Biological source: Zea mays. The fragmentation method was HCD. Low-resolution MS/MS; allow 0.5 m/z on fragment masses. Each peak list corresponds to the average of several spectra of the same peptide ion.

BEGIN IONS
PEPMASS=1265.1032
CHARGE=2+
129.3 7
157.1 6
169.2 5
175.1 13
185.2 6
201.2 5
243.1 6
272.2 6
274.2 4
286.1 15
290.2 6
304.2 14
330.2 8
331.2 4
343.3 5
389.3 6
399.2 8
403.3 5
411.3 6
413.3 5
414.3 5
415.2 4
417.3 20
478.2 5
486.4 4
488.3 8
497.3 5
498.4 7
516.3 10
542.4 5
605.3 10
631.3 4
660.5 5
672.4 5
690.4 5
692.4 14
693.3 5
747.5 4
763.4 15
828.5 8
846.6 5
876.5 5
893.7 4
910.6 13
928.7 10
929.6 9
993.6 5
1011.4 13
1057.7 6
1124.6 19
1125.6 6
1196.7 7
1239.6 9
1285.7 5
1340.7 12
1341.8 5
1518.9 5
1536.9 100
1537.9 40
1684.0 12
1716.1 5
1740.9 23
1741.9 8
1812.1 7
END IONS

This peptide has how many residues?
Number of residues: 24.

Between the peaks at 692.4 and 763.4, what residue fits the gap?
gap=71.0; residue=alanine (A); residue mass=71.0

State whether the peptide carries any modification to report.
Modifications to report: none.

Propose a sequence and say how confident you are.
SSELVSDAGFPVTDLTFASSVEDR (0.99)

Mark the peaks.
b2-H2O 157.1 | b2 or y1 175.1 | y2-H2O 272.2 | b3-H2O 286.1 | y2 290.2 | b3 304.2 | a4 389.3 | b4-H2O 399.2 | b4 417.3 | a5 488.3 | b5-H2O 498.4 | b5 516.3 | y5 605.3 | a7 690.4 | y6 692.4 | y6 isotope 693.3 | y7 763.4 | b9-H2O 828.5 | b9 846.6 | y8 910.6 | y9 1011.4 | y10 1124.6 | y10 isotope 1125.6 | y11 1239.6 | y12 1340.7 | y12 isotope 1341.8 | y14 1536.9 | y14 isotope 1537.9 | y15 1684.0 | y16 1740.9 | y16 isotope 1741.9 | y17 1812.1

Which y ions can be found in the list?
y2, y5, y6, y7, y8, y9, y10, y11, y12, y14, y15, y16 and y17.

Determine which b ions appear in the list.
b3, b4, b5 and b9.

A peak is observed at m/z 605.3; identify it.
The peak at m/z 605.3 is the ion y5, which here means the last 5 residues (SVEDR), charge 1+.

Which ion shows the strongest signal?
That's y14 at m/z 1536.9, in other words the last 14 residues (PVTDLTFASSVEDR), charge 1+.